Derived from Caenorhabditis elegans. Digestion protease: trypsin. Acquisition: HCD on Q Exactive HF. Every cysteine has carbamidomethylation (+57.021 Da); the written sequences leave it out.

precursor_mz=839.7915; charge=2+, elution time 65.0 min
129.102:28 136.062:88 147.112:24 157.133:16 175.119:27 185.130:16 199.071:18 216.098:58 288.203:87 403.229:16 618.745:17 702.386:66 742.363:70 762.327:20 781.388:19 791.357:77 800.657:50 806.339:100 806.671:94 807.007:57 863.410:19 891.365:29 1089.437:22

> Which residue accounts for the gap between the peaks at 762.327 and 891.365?
A residue mass of 129.043, that of glutamate (E), matches the observed gap of 129.038.

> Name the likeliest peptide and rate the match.
* SQEM(+15.99)S(+79.97)EEDEDDLR: 99%

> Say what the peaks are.
175.119 (y1); 199.071 (b2-NH3); 216.098 (b2); 288.203 (y2); 403.229 (y3); 762.327 (y6); 891.365 (y7); 1089.437 (y9-H3PO4)

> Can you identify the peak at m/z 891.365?
m/z 891.365: y7, the last 7 residues (EDEDDLR), charge 1+.

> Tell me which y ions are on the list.
y1, y2, y3, y6 and y7.

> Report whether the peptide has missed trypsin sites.
The peptide contains none.